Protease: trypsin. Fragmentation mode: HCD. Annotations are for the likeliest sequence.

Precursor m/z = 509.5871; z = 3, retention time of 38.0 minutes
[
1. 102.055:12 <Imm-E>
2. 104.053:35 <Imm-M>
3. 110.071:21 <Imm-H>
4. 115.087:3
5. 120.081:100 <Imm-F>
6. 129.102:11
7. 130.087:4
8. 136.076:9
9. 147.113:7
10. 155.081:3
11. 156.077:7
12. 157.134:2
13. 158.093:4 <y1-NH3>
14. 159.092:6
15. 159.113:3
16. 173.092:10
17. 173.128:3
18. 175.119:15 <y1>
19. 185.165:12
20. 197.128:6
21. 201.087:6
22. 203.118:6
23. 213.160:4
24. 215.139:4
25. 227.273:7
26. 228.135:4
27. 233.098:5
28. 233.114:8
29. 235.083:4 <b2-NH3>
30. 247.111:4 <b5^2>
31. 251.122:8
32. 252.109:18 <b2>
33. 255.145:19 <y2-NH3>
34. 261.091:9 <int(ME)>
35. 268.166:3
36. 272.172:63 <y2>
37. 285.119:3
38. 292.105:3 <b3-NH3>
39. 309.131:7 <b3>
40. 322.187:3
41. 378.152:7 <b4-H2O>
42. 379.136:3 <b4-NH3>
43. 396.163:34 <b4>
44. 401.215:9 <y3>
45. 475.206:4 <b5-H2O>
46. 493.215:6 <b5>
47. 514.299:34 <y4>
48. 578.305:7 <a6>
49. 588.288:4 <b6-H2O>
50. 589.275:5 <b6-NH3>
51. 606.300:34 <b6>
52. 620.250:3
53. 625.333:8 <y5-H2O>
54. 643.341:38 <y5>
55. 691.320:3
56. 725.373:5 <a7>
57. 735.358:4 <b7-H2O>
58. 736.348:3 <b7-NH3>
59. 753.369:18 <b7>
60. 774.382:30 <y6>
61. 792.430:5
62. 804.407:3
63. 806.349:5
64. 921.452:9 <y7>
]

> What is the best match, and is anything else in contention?
NHGSPLFMEIEPR (confidence 99%)

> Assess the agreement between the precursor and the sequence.
We calculate m/z 509.5855, so the error is +3.1 ppm.

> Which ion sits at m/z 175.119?
It is y1 at m/z 175.119: the last residue (R), charge 1+.